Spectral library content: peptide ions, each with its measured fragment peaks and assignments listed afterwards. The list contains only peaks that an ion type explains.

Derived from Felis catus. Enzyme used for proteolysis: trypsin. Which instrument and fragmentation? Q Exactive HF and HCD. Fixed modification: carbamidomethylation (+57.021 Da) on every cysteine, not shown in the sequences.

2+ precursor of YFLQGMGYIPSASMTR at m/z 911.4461
{136.076, 54} "immonium Y";
{158.093, 5} "y(1)-NH3";
{175.119, 27} "y(1)";
{186.088, 10} "int(QG)";
{233.166, 6} "int(FL-CO)";
{238.120, 6} "int(PSA-H2O)";
{242.150, 14} "int(LQ)";
{256.130, 4} "int(PSA)";
{261.160, 6} "int(FL)";
{276.167, 5} "y(2)";
{283.144, 82} "a(2)";
{299.172, 9} "int(LQG)";
{311.139, 61} "b(2)";
{317.127, 5} "int(QGM)";
{352.134, 4} "int(MGY)";
{424.225, 8} "b(3)";
{494.242, 8} "y(4)";
{548.252, 4} "y(5)-NH3";
{652.310, 4} "y(6)";
{731.356, 5} "y(7)-H2O";
{732.332, 13} "y(7)-NH3";
{749.362, 100} "y(7)";
{862.446, 26} "y(8)";
{1025.513, 17} "y(9)";
{1082.532, 52} "y(10)";
{1213.572, 18} "y(11)";
{1270.594, 63} "y(12)";
{1381.632, 11} "y(13)-NH3";
{1398.655, 19} "y(13)";
{1511.735, 9} "y(14)"
Posterior probability: 0.99